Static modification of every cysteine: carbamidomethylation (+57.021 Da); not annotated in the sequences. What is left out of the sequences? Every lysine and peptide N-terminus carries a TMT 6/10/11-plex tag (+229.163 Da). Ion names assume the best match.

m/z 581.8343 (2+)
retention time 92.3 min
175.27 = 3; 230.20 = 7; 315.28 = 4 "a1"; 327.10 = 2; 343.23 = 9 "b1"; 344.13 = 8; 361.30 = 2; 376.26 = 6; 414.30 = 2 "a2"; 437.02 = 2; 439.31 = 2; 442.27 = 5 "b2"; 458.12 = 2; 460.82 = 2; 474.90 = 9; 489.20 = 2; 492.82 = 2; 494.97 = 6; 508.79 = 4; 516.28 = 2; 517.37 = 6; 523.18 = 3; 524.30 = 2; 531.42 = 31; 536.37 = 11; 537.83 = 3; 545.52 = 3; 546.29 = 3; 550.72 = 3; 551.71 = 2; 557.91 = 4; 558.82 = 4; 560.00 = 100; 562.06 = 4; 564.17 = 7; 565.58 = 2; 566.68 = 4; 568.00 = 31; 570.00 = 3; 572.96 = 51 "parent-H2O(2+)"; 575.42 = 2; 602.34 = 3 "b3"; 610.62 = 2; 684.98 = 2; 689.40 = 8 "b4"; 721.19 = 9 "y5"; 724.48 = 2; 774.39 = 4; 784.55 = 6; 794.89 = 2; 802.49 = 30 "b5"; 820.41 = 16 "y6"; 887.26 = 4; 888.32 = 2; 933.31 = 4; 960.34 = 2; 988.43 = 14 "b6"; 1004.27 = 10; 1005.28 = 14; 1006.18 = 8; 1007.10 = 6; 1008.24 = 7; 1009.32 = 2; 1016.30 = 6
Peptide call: LVCSLWR 98%
Modified residues: only the fixed ones | Molecular formula: C50[13C]4H88N13[15N]O12S | Calculated mass: 1161.6531 Da | Mass error: +0.8 ppm | Share of listed intensity explained: 29% | Cleavages seen: 6 of 6 | Neutral mass: 1161.654 Da

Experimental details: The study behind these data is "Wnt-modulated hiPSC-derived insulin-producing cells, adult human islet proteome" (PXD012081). The sample was prepared from Homo sapiens. Conditions of this sample: run type: fraction series; material: hiPSC-derived pancreatic endocrine cells and adult pancreatic islets (mixed in TMT pool); extract: basic pH reversed-phase peptide fraction. Digestion was done with trypsin. Which instrument and fragmentation? Orbitrap Fusion and CID. MS2 resolution: low (0.5 m/z tolerance).